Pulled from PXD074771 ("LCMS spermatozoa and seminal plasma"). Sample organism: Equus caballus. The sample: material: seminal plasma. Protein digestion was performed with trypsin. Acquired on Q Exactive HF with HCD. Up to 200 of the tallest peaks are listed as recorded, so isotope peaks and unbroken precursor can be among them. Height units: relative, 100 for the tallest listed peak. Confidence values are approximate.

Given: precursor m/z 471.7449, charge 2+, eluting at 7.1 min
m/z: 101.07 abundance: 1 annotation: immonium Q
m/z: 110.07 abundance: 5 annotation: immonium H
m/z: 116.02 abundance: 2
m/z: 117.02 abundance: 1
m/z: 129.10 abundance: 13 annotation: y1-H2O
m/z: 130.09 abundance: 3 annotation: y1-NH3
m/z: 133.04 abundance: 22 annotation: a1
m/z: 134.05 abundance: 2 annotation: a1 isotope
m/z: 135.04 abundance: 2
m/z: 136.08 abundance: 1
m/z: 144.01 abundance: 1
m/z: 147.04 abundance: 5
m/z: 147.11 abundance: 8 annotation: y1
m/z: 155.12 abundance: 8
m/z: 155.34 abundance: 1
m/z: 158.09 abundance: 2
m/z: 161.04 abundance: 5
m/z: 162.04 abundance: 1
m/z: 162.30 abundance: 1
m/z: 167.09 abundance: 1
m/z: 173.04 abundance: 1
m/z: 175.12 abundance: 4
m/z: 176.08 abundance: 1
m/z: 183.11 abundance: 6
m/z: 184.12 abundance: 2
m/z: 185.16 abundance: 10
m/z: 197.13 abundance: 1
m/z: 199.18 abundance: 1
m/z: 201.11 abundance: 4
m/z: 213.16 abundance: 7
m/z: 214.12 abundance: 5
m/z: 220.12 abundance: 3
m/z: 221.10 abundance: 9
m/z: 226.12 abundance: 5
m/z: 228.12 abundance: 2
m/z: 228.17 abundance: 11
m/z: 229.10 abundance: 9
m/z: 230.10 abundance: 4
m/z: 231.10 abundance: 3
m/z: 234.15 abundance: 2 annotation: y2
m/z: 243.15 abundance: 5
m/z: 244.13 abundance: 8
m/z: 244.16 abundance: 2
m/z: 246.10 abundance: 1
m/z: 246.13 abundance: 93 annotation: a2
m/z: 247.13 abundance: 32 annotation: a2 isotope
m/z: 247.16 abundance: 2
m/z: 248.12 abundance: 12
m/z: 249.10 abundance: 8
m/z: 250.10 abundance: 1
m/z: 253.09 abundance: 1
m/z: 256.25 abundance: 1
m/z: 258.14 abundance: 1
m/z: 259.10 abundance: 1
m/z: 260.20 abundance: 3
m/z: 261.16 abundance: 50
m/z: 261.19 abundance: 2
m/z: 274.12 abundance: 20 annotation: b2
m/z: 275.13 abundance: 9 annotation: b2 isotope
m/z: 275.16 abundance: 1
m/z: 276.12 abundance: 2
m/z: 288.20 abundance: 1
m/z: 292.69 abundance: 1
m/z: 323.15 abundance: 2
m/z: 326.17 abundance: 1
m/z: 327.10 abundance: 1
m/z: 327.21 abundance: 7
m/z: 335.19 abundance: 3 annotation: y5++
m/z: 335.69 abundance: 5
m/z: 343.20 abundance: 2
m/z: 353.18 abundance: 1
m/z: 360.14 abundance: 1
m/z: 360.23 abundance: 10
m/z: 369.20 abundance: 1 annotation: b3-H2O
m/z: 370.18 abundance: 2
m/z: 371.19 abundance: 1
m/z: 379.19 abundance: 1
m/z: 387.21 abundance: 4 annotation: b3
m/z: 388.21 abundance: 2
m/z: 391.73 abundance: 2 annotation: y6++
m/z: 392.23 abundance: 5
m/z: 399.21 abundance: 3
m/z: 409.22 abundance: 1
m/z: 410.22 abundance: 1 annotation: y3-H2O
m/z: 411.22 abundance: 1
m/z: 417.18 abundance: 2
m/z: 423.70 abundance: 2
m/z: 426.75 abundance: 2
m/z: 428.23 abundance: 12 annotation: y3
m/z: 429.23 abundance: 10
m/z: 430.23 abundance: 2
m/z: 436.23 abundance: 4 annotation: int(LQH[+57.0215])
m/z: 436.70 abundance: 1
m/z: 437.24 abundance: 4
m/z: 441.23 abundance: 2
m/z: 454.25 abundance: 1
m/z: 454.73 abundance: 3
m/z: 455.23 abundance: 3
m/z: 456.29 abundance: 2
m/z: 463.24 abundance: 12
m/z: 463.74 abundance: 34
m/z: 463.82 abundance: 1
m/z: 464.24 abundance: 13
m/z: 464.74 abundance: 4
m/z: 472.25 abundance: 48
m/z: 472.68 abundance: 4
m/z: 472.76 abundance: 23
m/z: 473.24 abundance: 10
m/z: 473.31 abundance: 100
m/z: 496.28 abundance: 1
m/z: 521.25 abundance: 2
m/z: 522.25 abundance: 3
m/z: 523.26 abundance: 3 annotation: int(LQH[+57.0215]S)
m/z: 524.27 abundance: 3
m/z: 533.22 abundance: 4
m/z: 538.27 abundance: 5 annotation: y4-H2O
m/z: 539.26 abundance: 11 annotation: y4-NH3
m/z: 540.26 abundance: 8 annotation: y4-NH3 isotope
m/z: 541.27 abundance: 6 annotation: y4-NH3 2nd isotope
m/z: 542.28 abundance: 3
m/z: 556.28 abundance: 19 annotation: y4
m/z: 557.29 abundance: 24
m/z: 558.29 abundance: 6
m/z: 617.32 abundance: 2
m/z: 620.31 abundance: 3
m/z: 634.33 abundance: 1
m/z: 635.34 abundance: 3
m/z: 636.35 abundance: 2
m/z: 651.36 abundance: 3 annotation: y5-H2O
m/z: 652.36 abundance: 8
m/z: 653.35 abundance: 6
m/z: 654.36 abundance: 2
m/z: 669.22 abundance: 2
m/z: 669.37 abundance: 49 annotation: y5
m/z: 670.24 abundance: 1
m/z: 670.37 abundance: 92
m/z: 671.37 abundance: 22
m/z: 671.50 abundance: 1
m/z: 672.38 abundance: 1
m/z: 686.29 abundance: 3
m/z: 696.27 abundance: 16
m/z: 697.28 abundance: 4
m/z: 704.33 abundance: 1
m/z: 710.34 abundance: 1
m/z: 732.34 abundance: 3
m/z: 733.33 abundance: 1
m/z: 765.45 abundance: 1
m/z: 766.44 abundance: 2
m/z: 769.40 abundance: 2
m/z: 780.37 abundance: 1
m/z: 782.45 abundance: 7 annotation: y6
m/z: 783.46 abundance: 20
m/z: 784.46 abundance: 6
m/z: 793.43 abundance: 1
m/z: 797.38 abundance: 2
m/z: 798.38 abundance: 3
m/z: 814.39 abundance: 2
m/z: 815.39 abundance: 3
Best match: C[+57.0215]LLQH[+57.0215]SK
ID confidence: good, 90%
Alternatives: none found
Theoretical neutral mass: 941.4753 Da
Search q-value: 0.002
Order not shown by the fragments: none